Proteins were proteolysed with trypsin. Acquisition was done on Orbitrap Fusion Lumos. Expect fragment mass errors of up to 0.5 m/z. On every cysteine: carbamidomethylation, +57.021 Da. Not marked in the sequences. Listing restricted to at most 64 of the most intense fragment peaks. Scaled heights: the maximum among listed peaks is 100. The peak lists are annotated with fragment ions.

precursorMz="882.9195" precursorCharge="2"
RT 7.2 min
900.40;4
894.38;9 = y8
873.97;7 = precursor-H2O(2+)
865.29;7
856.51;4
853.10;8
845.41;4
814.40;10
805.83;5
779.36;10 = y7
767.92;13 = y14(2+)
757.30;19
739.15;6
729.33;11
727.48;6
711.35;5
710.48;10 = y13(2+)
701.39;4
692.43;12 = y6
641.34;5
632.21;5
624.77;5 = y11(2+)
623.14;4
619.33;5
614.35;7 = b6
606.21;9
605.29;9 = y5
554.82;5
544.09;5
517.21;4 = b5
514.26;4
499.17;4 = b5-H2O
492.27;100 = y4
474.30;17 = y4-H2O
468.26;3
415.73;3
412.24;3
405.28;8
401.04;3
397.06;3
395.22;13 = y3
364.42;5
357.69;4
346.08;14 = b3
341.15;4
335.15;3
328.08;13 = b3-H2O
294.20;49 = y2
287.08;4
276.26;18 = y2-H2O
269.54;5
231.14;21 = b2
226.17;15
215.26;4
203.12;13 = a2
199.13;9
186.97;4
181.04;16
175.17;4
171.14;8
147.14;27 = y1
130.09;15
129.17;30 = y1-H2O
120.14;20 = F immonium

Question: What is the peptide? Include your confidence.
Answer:
  TEDNGPKEDSSLPTFK (firm, 99%)

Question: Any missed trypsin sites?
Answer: 1 left uncut: after K7.